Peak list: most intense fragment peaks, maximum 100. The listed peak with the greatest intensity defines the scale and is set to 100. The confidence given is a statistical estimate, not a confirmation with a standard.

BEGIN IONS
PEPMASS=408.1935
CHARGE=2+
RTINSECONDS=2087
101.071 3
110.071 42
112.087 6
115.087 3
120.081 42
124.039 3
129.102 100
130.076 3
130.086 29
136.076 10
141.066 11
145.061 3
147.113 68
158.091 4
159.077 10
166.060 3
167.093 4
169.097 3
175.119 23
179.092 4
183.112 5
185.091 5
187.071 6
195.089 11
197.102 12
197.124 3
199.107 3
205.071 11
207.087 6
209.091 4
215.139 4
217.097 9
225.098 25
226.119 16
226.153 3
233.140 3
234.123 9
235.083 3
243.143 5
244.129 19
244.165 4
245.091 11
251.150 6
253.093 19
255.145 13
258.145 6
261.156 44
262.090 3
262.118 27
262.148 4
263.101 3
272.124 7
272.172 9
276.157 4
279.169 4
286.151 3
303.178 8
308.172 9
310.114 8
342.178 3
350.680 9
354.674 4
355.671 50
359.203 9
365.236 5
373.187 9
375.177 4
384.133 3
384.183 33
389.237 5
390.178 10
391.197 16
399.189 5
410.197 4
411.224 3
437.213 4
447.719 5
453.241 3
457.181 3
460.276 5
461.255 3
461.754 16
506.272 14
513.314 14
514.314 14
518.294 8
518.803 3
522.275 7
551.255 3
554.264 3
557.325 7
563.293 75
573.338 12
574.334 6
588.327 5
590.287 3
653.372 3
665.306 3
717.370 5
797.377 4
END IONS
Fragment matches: 110.071 imm. H | 112.087 imm. R-NH3 | 120.081 imm. F | 158.091 y1-NH3 | 175.119 y1 | 225.098 a2 | 235.083 b2-H2O | 253.093 b2 | 255.145 y2-NH3 | 272.172 y2 | 310.114 b3 | 342.178 y3-NH3 | 350.680 y6++ | 359.203 y3 | 399.189 parent-H2O++ | 457.181 b4 | 506.272 y4 | 563.293 y5
Best candidate: (+27.99)-SHGFSPR - 75% / S(+27.99)HGFSPR - 15%
The site of the modification is ambiguous.
Precursor neutral mass: 814.372 Da

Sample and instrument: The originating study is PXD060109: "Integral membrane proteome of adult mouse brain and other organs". The sample was taken from Mus musculus. The sample: genotype: wild type; material: forebrain; extract: integral membrane fraction (carbonate-extracted); time: adult. Proteins were digested with trypsin.